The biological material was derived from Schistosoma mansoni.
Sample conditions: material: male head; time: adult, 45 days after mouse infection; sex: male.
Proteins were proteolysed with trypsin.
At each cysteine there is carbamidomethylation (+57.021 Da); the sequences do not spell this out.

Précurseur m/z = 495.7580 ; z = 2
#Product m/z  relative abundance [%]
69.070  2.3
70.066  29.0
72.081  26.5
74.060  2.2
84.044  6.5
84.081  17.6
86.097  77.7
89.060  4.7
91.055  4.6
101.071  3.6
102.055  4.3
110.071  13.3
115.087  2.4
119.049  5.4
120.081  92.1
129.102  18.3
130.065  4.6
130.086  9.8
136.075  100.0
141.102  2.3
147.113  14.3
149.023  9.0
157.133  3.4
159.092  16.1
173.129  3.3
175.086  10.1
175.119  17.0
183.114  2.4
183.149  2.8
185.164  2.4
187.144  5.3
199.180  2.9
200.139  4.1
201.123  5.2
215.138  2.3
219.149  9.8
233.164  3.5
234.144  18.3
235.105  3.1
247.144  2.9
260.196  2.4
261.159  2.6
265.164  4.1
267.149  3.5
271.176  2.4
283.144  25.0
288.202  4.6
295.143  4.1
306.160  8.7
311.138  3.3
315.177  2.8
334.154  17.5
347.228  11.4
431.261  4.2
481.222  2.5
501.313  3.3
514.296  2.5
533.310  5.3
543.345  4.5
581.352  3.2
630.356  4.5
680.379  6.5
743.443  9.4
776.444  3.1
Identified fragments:
147.11,y1
234.14,y2
347.23,y3
533.31,y4
680.38,y5
311.14,b2
129.10,y1-H2O
130.09,y1-NH3
283.14,a2
173.13,int. LS-CO
183.11,int. LS-H2O
201.12,int. LS
267.15,int. FF-CO
295.14,int. FF
306.16,int. FW-CO
334.15,int. FW
481.22,int. FFW
84.08,K-NH3 immonium
86.10,L/I immonium
120.08,F immonium
136.08,Y immonium
159.09,W immonium
Rank 1: YFFWLSK, very strong, 99%
Chemical formula: C53H67N9O10
Error: +0.4 ppm
Explained intensity: 65%
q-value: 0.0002
Protein: Growth factor receptor-bound protein, putative (G4M1G7)
Residues: 126-132
Taxon: Schistosoma mansoni